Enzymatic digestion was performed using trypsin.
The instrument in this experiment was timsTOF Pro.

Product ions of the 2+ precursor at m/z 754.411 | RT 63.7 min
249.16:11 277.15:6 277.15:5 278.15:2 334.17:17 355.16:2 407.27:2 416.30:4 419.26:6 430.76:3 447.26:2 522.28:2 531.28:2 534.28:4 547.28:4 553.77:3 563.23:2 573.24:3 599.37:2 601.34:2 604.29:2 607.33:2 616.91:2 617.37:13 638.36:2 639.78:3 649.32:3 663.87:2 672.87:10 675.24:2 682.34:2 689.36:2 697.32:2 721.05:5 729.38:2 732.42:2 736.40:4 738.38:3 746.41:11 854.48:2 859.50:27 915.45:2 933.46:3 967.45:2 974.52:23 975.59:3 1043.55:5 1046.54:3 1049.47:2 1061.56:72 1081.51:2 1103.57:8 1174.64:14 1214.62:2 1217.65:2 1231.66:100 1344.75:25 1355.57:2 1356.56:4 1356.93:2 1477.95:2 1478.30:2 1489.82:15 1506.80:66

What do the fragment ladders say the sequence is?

The 2+ precursor at m/z 754.411 corresponds to a neutral mass of 1506.807 Da.

y fragments, read from the C-terminus, starting with one water and one proton (19.018):
y ion 416.30: +397.28 = a gap of unknown composition
y ion 617.37: +201.07 = a mass that would fit N + S
y ion 746.41: +129.04 = E
y ion 859.50: +113.09 = L/I
y ion 974.52: +115.02 = D
y ion 1061.56: +87.04 = S
y ion 1174.64: +113.08 = L/I
y ion 1231.66: +57.02 = G
y ion 1344.75: +113.09 = L/I
Remainder from the last y ion to MH+: 163.06 = Y

b series, read from the N-terminus, starting from a proton (1.007):
b2 277.15: +276.14 = a mass that would fit L/I + Y
b3 334.17: +57.02 = G
b4 447.26: +113.09 = L/I
b6 649.32: +202.06 = a mass that would fit A + M, or D + S

Result: YLGLSDLE{201.07}{397.28}, incomplete where a mass is shown. I and L are not distinguished.

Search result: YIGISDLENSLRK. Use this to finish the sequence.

Gap 201.07 -> NS (201.075)
Gap 397.28 -> LRK (397.280)
Whole peptide: calculated 1506.804 Da, measured 1506.807.

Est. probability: 0.99
Interpreted peaks: {"416.30": "y3", "617.37": "y5", "746.41": "y6", "859.50": "y7", "974.52": "y8", "1061.56": "y9", "531.28": "y9 2+", "1174.64": "y10", "1231.66": "y11", "1344.75": "y12", "672.87": "y12 2+", "277.15": "b2", "334.17": "b3", "447.26": "b4", "649.32": "b6", "599.37": "y5-H2O", "729.38": "y6-NH3", "1043.55": "y9-H2O", "522.28": "y9-H2O 2+", "1214.62": "y11-NH3", "607.33": "y11-H2O 2+", "663.87": "y12-H2O 2+", "249.16": "a2", "419.26": "a4"}